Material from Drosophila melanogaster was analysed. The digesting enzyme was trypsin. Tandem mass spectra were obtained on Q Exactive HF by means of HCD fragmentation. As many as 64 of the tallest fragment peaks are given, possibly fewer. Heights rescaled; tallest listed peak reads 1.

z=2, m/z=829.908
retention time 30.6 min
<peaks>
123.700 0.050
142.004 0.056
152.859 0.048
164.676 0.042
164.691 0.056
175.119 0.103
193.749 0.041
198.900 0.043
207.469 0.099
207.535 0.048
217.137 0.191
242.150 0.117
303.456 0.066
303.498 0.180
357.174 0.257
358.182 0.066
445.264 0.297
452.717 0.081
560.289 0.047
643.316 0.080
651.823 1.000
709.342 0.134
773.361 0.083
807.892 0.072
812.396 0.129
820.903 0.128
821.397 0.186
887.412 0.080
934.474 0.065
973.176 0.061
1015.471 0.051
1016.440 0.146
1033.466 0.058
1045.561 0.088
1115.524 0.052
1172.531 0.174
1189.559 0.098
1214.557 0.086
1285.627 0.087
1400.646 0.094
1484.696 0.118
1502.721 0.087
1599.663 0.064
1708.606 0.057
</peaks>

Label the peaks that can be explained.
y1	175.119
y3	445.264
y4	560.289
y7^2	452.717
y8	1033.466
y10	1189.559
y11^2	651.823
y12^2	709.342
y13^2	773.361
b2	242.150
b3	357.174
b11	1214.557
b13	1484.696
y7-NH3	887.412
y8-H2O	1015.471
y8-NH3	1016.440
y9-NH3	1115.524
y10-NH3	1172.531
y11-NH3	1285.627
y11-NH3^2	643.316
y12-NH3	1400.646
prec-H2O^2	820.903
prec-NH3^2	821.397

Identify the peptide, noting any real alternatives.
{"LQDIGVENTEDNRR": "near certain"}

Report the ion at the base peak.
m/z 651.823 represents y11^2, namely the last 11 residues (IGVENTEDNRR), charge 2+.

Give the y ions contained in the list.
y1, y3, y4, y7, y8, y10, y11, y12 and y13.

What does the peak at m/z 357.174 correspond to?
m/z 357.174, ion b3, the first 3 residues (LQD), charge 1+.